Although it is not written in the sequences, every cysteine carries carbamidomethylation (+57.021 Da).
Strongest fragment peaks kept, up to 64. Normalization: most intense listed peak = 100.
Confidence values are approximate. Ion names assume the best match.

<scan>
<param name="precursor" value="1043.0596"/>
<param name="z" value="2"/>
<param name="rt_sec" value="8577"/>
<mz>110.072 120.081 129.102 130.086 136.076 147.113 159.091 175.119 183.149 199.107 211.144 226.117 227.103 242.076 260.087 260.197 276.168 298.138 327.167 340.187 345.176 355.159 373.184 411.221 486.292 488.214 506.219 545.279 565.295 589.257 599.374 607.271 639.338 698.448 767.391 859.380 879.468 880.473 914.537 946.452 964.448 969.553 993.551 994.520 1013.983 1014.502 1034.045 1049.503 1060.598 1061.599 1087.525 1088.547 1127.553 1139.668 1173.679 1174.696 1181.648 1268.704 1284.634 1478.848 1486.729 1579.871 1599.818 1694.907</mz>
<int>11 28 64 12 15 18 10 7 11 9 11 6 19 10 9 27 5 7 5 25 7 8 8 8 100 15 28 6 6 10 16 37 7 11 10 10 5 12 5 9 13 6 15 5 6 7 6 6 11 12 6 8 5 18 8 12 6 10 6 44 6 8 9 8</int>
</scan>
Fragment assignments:
y1 +K: 147.113
y2 +L: 260.197
y4 +PE: 486.292
y5 +L: 599.374
y8 +EQL: 969.553
y10 +GL: 1139.668
y11 +E: 1268.704
y13 +PL: 1478.848
y14 +T: 1579.871
y15 +D: 1694.907
b4: 506.219
b5 +T: 607.271
b8 +PLE: 946.452
b13: 1486.729
b14 +L: 1599.818
y1-H2O: 129.102
y1-NH3: 130.086
b3-H2O: 373.184
b4-H2O: 488.214
b5-H2O: 589.257
precursor-H2O 2+: 1034.045
int(PL-CO): 183.149
int(TP): 199.107
int(PL): 211.144
int(PE): 227.103
int(FK): 276.168
int(KDT-H2O): 327.167
int(PLE): 340.187
int(KDT): 345.176
imm F: 120.081
Best candidate: [Formyl]-SFKDTPLEGLEQLLPELK [likely, 70%]; or S[Formyl]FKDTPLEGLEQLLPELK [unlikely, 15%]
Too few site-determining ions to place the modification firmly.
Protein match: Transmembrane protein 143 (Tmem143, Q8VD26) | Residues: 250-267

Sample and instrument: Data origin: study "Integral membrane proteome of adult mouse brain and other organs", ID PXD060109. Organism of origin: Mus musculus. Digestion: trypsin.